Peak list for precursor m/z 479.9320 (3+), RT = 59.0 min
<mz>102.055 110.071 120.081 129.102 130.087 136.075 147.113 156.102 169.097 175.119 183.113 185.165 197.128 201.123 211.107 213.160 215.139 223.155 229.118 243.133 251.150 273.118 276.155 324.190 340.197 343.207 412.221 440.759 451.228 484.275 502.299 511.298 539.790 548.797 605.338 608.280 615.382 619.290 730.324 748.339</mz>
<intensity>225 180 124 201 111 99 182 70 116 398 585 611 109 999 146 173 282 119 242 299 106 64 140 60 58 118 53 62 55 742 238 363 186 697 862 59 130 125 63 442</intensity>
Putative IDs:
  EVLESNVRPAPAR: secure
PTMs: none; Precursor mass error: +0.4 ppm; Matched intensity: 65%; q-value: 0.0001; Protein match: 60S acidic ribosomal protein P0 (THAPSDRAFT_25812, B8CG46); Location: 100-112; Neutral mass: 1436.774 Da; Order taken from the database: E1-V2, N6-R8, P9-A10, P11-A12
Assignments:
ion	m/z
a2	201.12
y11^2+	605.34
y9^2+	484.28
y10^2+	548.80
int VL-CO	185.17
y1	175.12
y5	511.30
int LE	243.13
int LE-CO	215.14
b2	229.12
a1	102.06
int VL	213.16
b2-H2O	211.11
y3	343.21
int PA	169.10
y8^2+	440.76
b3-H2O	324.19

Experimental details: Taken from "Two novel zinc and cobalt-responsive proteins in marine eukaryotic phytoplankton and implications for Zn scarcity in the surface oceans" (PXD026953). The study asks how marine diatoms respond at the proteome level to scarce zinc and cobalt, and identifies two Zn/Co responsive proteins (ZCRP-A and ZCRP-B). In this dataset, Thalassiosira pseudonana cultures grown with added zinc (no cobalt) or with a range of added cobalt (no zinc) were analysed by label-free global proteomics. The sample: organism: Thalassiosira pseudonana; strain: CCMP1335; material: whole cells; treatment: zinc added (no cobalt); time: log phase; medium: EDTA-buffered trace metal seawater medium. Protease used: trypsin. Spectra were acquired on Q Exactive.